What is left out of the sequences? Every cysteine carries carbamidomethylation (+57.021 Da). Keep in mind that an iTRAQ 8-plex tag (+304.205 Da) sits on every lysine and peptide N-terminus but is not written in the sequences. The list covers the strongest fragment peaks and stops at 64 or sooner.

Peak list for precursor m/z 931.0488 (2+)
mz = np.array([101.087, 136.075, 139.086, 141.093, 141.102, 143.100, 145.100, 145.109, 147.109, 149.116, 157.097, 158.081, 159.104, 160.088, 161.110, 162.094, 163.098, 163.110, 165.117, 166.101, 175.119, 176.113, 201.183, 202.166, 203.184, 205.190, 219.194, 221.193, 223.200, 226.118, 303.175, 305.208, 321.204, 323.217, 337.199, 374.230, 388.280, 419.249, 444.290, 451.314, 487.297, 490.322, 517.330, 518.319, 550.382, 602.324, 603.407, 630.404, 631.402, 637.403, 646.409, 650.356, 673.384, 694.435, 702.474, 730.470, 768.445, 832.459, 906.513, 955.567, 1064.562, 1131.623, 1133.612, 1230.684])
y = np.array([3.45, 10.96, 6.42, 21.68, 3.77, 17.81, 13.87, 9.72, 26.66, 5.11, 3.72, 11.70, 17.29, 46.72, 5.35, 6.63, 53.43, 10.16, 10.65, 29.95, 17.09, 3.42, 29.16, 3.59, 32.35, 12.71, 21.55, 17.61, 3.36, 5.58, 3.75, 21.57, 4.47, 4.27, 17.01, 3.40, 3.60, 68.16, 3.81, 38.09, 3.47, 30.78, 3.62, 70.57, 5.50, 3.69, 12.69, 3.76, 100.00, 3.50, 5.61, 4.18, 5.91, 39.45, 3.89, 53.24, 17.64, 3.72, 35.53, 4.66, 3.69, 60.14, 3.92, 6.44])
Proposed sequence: NVLVPQPDGSVK
Confidence: secure
Could also be: none in contention
Modified residues: only the fixed ones | Elemental formula: C69[13C]14H141N21[15N]2O24 | Calculated mass: 1860.0930 Da | Precursor error: -5.4 ppm | Protein match: Pyruvate/2-oxoglutarate dehydrogenase complex,dihydrolipoamide dehydrogenase (E3) component (MAE_46800, B0JUQ4) | Protein's organism: Microcystis aeruginosa | Measured neutral mass: 1860.083 Da
Peak identities:
226.118	internal PQ
305.208	tag ion
419.249	b1
451.314	y1
490.322	a2
518.319	b2
550.382	y2
603.407	a3
631.402	b3
694.435	y4
702.474	a4
730.470	b4
906.513	y6
1131.623	y8
1230.684	y9

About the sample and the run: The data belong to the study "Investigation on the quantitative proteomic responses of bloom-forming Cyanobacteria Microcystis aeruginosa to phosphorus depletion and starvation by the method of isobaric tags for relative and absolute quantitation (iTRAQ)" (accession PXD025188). Sample species: Microcystis aeruginosa. Cells ground in liquid nitrogen, TCA/acetone precipitation, SDT lysis, FASP trypsin digestion, 8-plex iTRAQ labelling, pooled, SCX fractionation into 15 fractions, C18 nanoLC-MS/MS (60 min) on Q Exactive, positive mode, top-10 HCD. Experimental condition: strain: FACHB-905; material: cells; medium: BG-11 with varied phosphorus; time: 7 days; mixed conditions: phosphorus 5.4 mg/L (2 replicates), 0.054 mg/L (3 replicates), 0 mg/L (3 replicates); fraction: SCX fraction 10. The digest was prepared with trypsin. How were the spectra acquired? On Q Exactive HF, using HCD.